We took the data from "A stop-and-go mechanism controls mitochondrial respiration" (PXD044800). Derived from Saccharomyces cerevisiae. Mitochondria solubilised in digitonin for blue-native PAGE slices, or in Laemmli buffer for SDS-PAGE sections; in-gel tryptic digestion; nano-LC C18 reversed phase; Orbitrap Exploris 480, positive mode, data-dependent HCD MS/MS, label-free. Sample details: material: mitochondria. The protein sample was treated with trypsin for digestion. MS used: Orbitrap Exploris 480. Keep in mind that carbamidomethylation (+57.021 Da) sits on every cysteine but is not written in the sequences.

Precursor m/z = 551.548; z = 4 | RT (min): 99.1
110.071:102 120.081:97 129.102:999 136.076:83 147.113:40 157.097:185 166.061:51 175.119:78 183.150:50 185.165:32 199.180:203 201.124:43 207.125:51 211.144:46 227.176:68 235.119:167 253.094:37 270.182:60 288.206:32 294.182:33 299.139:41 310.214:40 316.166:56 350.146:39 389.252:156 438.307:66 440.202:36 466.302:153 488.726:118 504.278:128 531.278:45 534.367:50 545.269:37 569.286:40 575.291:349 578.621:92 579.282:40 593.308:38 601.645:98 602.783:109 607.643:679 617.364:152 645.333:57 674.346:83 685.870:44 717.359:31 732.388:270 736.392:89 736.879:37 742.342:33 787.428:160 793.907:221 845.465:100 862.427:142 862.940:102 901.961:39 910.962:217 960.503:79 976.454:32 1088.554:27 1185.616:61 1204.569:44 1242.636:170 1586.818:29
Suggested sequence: GVILPHDTKGPQDIDLDTIR
Confidence: almost certain
Modified residues: none; Chemical formula: C96H159N27O32; Theoretical neutral mass: 2202.1644 Da; Bonds covered: 16 of 19; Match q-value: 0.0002; Precursor neutral mass: 2202.163 Da
Annotated peaks:
110.071 102 immonium H
120.081 97 ?
129.102 999 a2+
136.076 83 ?
147.113 40 ?
157.097 185 b2+
166.061 51 ?
175.119 78 y1+
183.150 50 int LP-CO
185.165 32 ?
199.180 203 int IL-CO
201.124 43 ?
207.125 51 int PH-CO
211.144 46 int LP
227.176 68 int IL
235.119 167 int PH
253.094 37 int HD
270.182 60 b3+
288.206 32 y2+
294.182 33 ?
299.139 41 ?
310.214 40 ?
316.166 56 ?
350.146 39 int PHD
389.252 156 y3+
438.307 66 ?
440.202 36 ?
466.302 153 ?
488.726 118 ?
504.278 128 y4+
531.278 45 ?
534.367 50 ?
545.269 37 ?
569.286 40 ?
575.291 349 y15+++
578.621 92 ?
579.282 40 ?
593.308 38 y10++
601.645 98 ?
602.783 109 ?
607.643 679 y16+++
617.364 152 y5+
645.333 57 y17+++
674.346 83 ?
685.870 44 y12++
717.359 31 ?
732.388 270 y6+
736.392 89 b14++
736.879 37 ?
742.342 33 ?
787.428 160 ?
793.907 221 b15++
845.465 100 y7+
862.427 142 y15++
862.940 102 ?
901.961 39 y16-H2O++
910.962 217 y16++
960.503 79 y8+
976.454 32 ?
1088.554 27 y9+
1185.616 61 y10+
1204.569 44 ?
1242.636 170 y11+
1586.818 29 b15+